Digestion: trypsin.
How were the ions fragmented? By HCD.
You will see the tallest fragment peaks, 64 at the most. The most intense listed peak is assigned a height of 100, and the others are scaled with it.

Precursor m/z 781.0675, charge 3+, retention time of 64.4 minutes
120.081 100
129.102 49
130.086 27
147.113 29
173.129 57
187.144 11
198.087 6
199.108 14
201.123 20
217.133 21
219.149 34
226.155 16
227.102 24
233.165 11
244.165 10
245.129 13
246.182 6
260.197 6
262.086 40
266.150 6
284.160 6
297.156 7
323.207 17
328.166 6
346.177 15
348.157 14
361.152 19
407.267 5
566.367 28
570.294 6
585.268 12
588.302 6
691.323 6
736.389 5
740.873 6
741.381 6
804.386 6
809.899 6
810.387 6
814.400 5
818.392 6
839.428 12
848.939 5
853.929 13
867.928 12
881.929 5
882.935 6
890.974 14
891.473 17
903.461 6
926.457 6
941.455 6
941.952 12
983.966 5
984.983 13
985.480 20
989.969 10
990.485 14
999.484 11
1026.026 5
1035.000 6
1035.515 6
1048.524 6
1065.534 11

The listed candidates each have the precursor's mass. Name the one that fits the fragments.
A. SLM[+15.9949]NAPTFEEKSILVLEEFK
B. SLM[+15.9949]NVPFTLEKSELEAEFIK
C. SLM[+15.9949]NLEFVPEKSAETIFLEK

B, i.e. SLM[+15.9949]NVPFTLEKSELEAEFIK. Matched fragment ions of the b and y series: 3 for A, 10 for B and 4 for C.

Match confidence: 99%
Assignments: 147.113 (y1), 260.197 (y2), 407.267 (y3), 736.389 (y6), 1065.534 (y9), 890.974 (y15++), 201.123 (b2), 348.157 (b3), 867.928 (b15++), 903.461 (b16++), 129.102 (y1-H2O), 130.086 (y1-NH3), 1048.524 (y9-NH3), 284.160 (b3-CH4SO), 173.129 (a2), 328.166 (int(PFT-H2O)), 346.177 (int(PFT)), 361.152 (int(M[+15.9949]NV)), 588.302 (int(PFTLE)), 120.081 (imm. F), 891.473 (y15++ isotope)